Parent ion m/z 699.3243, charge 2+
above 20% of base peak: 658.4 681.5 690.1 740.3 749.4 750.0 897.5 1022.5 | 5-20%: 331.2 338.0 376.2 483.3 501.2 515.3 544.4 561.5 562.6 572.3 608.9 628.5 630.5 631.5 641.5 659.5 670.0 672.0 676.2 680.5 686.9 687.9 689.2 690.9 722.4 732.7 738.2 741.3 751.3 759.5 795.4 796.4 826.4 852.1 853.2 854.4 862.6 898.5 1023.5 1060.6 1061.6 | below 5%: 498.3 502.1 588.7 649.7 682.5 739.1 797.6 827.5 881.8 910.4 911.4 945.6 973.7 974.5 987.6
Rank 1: VLYPANPAAYDGM[Oxidation]
Confidence: 0.99
Runners-up: nothing close
PTMs: oxidation on M13 | Elemental formula: C63H92N14O20S | Precursor error: +0.5 ppm | Measured neutral mass: 1396.634 Da
Assigned peaks: 338.0 y3, 501.2 y4, 572.3 y5, 740.3 y7, 854.4 y8, 1022.5 y10, 376.2 b3, 544.4 b5, 658.4 b6, 826.4 b8, 897.5 b9, 1060.6 b10, 722.4 y7-H2O, 690.1 prec-H2O^2, 502.1 y4 isotope, 659.5 b6 isotope, 741.3 y7 isotope, 827.5 b8 isotope, 898.5 b9 isotope, 1023.5 y10 isotope, 1061.6 b10 isotope

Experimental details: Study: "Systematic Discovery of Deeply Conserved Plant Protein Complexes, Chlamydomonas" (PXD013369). Species sampled: Chlamydomonas reinhardtii. Recorded for this sample: run type: fraction series; strain: UTEX 2337 (cell wall-less); material: whole cells; extract: nuclear extract (CelLytic PN kit); method: size exclusion fractionation (BioSep-SEC-s4000), Orbitrap Fusion; fraction: 27. Proteins were cut into peptides with trypsin. Fragment tolerance: 0.5 m/z.